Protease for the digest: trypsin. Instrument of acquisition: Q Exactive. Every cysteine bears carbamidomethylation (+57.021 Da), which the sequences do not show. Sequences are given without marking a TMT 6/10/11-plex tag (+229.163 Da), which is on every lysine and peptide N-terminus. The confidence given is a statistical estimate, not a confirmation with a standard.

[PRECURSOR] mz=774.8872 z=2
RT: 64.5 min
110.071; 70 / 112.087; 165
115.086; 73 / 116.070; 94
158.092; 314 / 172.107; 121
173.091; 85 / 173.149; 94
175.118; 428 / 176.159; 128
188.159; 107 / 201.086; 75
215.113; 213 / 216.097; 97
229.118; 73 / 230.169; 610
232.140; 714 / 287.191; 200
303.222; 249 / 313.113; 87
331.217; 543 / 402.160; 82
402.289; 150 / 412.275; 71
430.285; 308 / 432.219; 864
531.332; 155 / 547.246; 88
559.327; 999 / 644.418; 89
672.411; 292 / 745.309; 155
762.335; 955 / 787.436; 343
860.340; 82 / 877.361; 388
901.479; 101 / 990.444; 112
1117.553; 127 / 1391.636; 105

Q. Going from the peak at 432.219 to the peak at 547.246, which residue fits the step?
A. Gap of 115.027 observed, consistent with residue mass 115.027 for aspartate (D).

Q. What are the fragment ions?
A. 175.118: y(1) +R; 232.140: y(2) +G; 432.219: y(4) +AE; 547.246: y(5) +D; 762.335: y(7) +NT; 877.361: y(8) +D; 331.217: b(1) +T; 672.411: b(4) +IQ[+0.9840]V; 787.436: b(5) +D; 901.479: b(6) +N; 1117.553: b(8) +TD; 158.092: y(1)-NH3; 215.113: y(2)-NH3; 745.309: y(7)-NH3; 860.340: y(8)-NH3; 303.222: a(1); 644.418: a(4); 173.091: AE-CO internal; 201.086: AE internal; 216.097: NT internal; 229.118: Q[+0.9840]V internal; 402.160: NTDA internal; 112.087: immonium R-NH3; 230.169: cleaved tag

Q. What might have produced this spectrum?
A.
#1 TIQ[+0.9840]VDNTDAEGR 95%

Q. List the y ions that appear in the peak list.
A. y1, y2, y4, y5, y7 and y8.

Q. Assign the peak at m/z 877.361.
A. That peak, m/z 877.361, is y(8): the last 8 residues (DNTDAEGR), charge 1+.

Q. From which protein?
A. Cytosol aminopeptidase (LAP3, P28838), residues 357 to 368.